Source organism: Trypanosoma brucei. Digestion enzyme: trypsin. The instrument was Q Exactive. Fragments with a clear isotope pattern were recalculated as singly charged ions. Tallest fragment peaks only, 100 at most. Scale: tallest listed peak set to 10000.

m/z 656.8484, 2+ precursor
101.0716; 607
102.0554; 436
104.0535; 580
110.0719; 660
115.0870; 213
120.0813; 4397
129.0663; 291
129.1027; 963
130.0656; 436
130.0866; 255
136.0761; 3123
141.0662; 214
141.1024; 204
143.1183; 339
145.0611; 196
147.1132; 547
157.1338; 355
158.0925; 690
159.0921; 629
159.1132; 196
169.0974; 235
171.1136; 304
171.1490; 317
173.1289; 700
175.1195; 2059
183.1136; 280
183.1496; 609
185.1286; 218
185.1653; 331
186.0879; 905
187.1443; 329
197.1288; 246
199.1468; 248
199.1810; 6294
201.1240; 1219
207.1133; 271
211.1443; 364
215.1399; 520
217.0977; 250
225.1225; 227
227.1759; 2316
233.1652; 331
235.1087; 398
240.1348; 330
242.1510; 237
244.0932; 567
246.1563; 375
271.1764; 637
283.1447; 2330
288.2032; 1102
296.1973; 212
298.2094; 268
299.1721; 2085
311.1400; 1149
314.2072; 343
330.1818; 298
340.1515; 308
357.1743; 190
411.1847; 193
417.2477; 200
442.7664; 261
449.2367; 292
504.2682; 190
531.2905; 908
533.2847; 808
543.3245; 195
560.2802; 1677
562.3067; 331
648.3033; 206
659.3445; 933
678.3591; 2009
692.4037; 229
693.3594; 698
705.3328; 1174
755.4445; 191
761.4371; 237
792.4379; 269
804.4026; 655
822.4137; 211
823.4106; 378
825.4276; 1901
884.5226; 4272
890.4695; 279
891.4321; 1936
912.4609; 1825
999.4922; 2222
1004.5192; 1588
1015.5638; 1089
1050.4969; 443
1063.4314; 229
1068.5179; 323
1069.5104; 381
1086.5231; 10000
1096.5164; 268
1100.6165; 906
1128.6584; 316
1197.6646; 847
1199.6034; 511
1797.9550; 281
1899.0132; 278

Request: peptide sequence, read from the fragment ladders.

The precursor's neutral mass is 1311.682 Da, given m/z 656.8484 and charge 2+.

The y-ion series, read from the C-terminus, with a start of 19.018 (water plus a proton):
y1 175.1195: +156.1017 = R
y2 288.2032: +113.0837 = L/I
y3 417.2477: +129.0445 = E
y4 531.2905: +114.0428 = N
y5 678.3591: +147.0686 = F
y6 825.4276: +147.0685 = F
y7 912.4609: +87.0333 = S
y8 999.4922: +87.0313 = S
y9 1086.5231: +87.0309 = S
y10 1199.6034: +113.0803 = L/I
Remainder from the last y ion to MH+: 113.09 = L/I

b ladder from the N-terminus, baseline proton = 1.007:
b2 227.1759: +226.1686 = perhaps L/I + L/I
b3 314.2072: +87.0313 = S

The match is the peptide LLSSSFFNELR. Its calculated mass is 1311.682 Da. The masses do not tell L from I, so that choice is not read from the ladders.

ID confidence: firm, 99%
Matched peaks:
* 175.1195 = y1+
* 288.2032 = y2+
* 417.2477 = y3+
* 531.2905 = y4+
* 678.3591 = y5+
* 825.4276 = y6+
* 912.4609 = y7+
* 999.4922 = y8+
* 1086.5231 = y9+
* 1199.6034 = y10+
* 227.1759 = b2+
* 314.2072 = b3+
* 158.0925 = y1-NH3+
* 271.1764 = y2-NH3+
* 1068.5179 = y9-H2O+
* 296.1973 = b3-H2O+
* 199.1810 = a2+
* 173.1289 = internal-LS-CO
* 183.1136 = internal-LS-H2O
* 201.1240 = internal-LS
* 207.1133 = internal-SF-CO
* 217.0977 = internal-SF-H2O
* 235.1087 = internal-SF
* 244.0932 = internal-NE
* 102.0554 = Imm-E
* 120.0813 = Imm-F